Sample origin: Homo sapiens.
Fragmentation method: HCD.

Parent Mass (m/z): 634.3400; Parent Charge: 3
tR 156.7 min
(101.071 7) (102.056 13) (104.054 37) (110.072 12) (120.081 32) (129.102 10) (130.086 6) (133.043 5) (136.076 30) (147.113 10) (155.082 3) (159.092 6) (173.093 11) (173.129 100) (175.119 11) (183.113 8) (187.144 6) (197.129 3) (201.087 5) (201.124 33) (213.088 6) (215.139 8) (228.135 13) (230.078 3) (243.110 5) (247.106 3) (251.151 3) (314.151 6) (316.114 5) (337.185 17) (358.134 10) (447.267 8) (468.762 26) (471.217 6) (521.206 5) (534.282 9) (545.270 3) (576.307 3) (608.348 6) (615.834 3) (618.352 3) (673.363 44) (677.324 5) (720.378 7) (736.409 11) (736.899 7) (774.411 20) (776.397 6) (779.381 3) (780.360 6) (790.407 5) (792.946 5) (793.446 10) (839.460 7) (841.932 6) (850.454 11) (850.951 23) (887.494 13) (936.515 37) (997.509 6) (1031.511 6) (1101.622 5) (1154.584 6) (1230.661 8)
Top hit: SLNN[Deamidated]QIETLLTPEGSRK, speculative / SLN[Deamidated]NQIETLLTPEGSRK, speculative / SLNNQ[Deamidated]IETLLTPEGSRK, speculative / SLNNQIETLLTPEGSRK selected as M+1, speculative
Precursor neutral mass: 1899.998 Da
Explained peaks (first sequence):
101.071 → imm(Q)
102.056 → imm(E)
129.102 → y1-H2O
130.086 → y1-NH3
147.113 → y1
173.129 → a2
183.113 → b2-H2O
187.144 → internal TL-CO
197.129 → internal TL-H2O
201.124 → b2
215.139 → internal TL
228.135 → internal LN
230.078 → internal NN[Deamidated]
337.185 → y6^2
358.134 → internal NN[Deamidated]Q
447.267 → y4
471.217 → internal LNN[Deamidated]Q
576.307 → y5
615.834 → y11^2
673.363 → y6
736.409 → y13^2
774.411 → y7
841.932 → y15-H2O^2
850.951 → y15^2
887.494 → y8
1101.622 → y10
1230.661 → y11